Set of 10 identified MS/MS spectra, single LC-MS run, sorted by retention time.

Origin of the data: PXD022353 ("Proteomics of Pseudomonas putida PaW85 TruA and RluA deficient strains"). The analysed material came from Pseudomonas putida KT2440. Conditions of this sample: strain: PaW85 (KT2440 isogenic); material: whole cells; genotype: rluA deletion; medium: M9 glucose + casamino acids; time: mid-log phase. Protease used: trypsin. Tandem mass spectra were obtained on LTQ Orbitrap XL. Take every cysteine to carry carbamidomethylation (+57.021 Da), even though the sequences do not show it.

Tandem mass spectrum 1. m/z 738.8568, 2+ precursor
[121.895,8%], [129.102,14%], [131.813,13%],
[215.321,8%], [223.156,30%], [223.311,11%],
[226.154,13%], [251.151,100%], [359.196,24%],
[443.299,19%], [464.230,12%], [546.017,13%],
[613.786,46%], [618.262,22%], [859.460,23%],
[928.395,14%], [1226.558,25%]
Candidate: HLHDDPSTSKPKD - 90%
Labelled peaks: 223.156: a2; 226.154: int KP; 251.151: b2; 359.196: y3; 613.786: y11++; 618.262: b5; 859.460: y8; 1226.558: y11

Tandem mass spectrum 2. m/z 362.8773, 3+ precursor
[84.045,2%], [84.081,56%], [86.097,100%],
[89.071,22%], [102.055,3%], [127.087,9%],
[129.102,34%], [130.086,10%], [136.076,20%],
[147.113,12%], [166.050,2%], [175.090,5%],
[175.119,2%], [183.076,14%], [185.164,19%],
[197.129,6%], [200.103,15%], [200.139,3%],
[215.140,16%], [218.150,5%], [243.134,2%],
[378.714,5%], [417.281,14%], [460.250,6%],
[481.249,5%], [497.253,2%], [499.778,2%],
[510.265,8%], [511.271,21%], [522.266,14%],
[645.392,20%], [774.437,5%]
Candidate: AQLEDIAKAK - 99%
Labelled peaks: 84.045: immonium E-H2O; 84.081: immonium K-NH3; 86.097: immonium L/I; 102.055: immonium E; 129.102: y1-H2O; 130.086: y1-NH3; 147.113: y1; 183.076: b2-NH3; 200.103: b2; 200.139: y2-H2O; 215.140: int LE-CO; 218.150: y2; 243.134: int LE; 378.714: y7-H2O++; 417.281: y4; 499.778: y9-NH3++; 645.392: y6; 774.437: y7

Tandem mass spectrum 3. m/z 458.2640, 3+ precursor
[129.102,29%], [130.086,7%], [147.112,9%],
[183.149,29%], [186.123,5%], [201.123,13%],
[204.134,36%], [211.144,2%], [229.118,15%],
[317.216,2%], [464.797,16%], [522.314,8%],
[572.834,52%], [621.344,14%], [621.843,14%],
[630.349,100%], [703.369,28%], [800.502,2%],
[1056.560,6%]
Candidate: IDTDKIRDVIGK - 99%
Labelled peaks: 129.102: y1-H2O; 130.086: y1-NH3; 147.112: y1; 186.123: y2-H2O; 201.123: a2; 204.134: y2; 229.118: b2; 317.216: y3; 464.797: y8++; 522.314: y9++; 572.834: y10++; 621.344: y11-H2O++; 621.843: y11-NH3++; 630.349: y11++; 800.502: y7; 1056.560: b9

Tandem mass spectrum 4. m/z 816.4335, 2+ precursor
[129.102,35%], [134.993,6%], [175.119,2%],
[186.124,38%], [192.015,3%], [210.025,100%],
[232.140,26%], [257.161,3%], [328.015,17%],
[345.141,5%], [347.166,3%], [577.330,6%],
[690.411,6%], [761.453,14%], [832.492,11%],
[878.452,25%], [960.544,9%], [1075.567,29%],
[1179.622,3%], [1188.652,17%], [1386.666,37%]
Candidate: VTDGALDQAALTTISR - 99%
Labelled peaks: 175.119: y1; 345.141: int TDGA; 577.330: y5; 690.411: y6; 761.453: y7; 832.492: y8; 960.544: y9; 1075.567: y10; 1188.652: y11

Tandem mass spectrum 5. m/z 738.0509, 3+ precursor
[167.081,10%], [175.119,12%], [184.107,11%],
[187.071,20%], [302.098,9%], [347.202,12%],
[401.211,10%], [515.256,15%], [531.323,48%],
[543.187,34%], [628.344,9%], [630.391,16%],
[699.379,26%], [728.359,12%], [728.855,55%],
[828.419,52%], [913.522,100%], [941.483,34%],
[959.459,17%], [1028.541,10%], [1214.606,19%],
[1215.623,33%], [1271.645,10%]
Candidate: VIRNDEMTIAQIEALNPER - 90%
Labelled peaks: 175.119: y1; 401.211: y3; 515.256: y4; 628.344: y5; 699.379: y6; 828.419: y7; 959.459: b8; 1271.645: b11

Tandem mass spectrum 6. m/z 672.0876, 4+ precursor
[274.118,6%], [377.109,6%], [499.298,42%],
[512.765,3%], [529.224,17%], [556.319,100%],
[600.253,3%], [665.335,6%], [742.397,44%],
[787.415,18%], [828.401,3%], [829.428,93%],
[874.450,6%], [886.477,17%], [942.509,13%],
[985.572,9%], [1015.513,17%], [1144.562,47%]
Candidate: SPADRFIVEEPSTQDAISWGPINR - 90%
Labelled peaks: 274.118: int SW; 499.298: y4; 529.224: int PSTQD; 556.319: y5; 742.397: y6; 787.415: b7; 829.428: y7; 886.477: b8; 942.509: y8; 1015.513: b9; 1144.562: b10

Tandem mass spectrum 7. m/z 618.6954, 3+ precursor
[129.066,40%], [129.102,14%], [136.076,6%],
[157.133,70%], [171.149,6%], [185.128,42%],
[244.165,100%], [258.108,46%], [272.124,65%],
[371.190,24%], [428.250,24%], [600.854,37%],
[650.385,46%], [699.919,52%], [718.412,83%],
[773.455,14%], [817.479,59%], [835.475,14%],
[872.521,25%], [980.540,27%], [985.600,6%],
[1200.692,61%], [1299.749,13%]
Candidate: LADGVVVGSALVDKIAQAK - 90%
Labelled peaks: 129.102: y1-H2O; 157.133: a2; 185.128: b2; 272.124: int DGV; 371.190: int DGVV; 428.250: y8-NH3++; 600.854: y12++; 650.385: y13++; 699.919: y14++; 773.455: y7; 835.475: y17++; 872.521: y8; 985.600: y9; 1200.692: y12; 1299.749: y13

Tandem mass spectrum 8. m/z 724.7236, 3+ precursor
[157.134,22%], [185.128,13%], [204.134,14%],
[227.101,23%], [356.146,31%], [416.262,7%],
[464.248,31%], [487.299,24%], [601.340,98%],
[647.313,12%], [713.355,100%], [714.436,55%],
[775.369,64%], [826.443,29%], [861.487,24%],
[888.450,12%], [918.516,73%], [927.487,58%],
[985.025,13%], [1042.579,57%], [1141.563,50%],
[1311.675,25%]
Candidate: AILVGHNSSFDLGFLNAAVAR - 90%
Labelled peaks: 157.134: a2; 185.128: b2; 416.262: y4; 487.299: y5; 601.340: y6; 714.436: y7; 861.487: y8; 888.450: y17++; 918.516: y9; 1141.563: b11; 1311.675: b13

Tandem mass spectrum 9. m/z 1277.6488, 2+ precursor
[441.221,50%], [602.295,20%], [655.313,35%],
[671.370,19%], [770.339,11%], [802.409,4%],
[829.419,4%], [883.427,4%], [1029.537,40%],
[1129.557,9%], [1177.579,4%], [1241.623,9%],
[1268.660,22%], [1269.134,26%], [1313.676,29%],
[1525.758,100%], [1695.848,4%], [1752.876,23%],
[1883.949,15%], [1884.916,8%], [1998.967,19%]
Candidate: SLGGIKDMGGLPDALFVIDVDHER - 99%
Labelled peaks: 441.221: y3; 655.313: y5; 671.370: b7; 770.339: y6; 802.409: b8; 883.427: y7; 1029.537: b11; 1129.557: y9; 1177.579: y22++; 1241.623: b13; 1268.660: precursor-H2O++; 1269.134: precursor-NH3++; 1313.676: y11; 1525.758: y13; 1695.848: y15; 1752.876: y16; 1883.949: y17; 1998.967: y18

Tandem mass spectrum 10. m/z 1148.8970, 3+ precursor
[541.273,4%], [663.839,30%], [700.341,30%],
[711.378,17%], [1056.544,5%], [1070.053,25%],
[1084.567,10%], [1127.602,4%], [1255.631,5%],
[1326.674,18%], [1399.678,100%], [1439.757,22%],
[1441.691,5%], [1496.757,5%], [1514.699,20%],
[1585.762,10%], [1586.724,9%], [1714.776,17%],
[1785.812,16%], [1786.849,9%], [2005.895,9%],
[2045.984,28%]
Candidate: GRAFPDVLAEAQALGYAEADPTFDVEGIDAAHK - 90%
Labelled peaks: 541.273: y5; 663.839: b13++; 700.341: y13++; 711.378: y7; 1056.544: b10; 1127.602: b11; 1255.631: b12; 1326.674: b13; 1399.678: y13; 1439.757: b14; 1496.757: b15; 1514.699: y14; 1585.762: y15; 1714.776: y16; 1785.812: y17; 2005.895: y19; 2045.984: b20